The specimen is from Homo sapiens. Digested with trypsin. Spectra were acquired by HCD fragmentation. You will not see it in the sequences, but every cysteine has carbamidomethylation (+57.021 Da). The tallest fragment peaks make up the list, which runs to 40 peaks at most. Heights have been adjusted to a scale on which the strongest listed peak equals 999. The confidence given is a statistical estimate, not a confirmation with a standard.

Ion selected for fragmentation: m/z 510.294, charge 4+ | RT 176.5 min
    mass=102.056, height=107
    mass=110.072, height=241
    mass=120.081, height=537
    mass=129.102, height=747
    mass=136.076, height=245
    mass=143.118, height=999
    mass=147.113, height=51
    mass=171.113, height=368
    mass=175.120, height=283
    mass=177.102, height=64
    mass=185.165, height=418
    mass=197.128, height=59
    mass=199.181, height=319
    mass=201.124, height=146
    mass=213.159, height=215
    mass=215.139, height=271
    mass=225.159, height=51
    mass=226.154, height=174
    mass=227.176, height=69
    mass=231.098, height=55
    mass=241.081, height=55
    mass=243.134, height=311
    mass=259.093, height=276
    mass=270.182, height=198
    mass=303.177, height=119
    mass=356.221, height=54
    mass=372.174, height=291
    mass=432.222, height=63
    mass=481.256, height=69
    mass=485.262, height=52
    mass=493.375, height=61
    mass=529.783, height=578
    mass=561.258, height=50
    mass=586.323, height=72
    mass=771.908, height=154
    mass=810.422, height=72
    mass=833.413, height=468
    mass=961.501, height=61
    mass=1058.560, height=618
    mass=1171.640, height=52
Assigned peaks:
immonium E: 102.056
a2: 143.118
b2: 171.113
y1: 175.120
int IV-CO: 185.165
int LL-CO: 199.181
int IV: 213.159
int LE-CO: 215.139
int PK: 226.154
int LL: 227.176
int EE-CO: 231.098
int EE-H2O: 241.081
int LE: 243.134
int EE: 259.093
b3: 270.182
y2: 303.177
int LLE: 356.221
int LEE: 372.174
y3: 432.222
y8++: 481.256
int LLEE: 485.262
y9++: 529.783
y4: 561.258
y10++: 586.323
y13++: 771.908
y7: 833.413
y8: 961.501
y9: 1058.560
y10: 1171.640
Candidate: GIVLLEELLPKGSKEEQR (almost certain, 99%)
Modified residues: none
Formula: C90H156N24O29
Calculated mass: 2037.1470 Da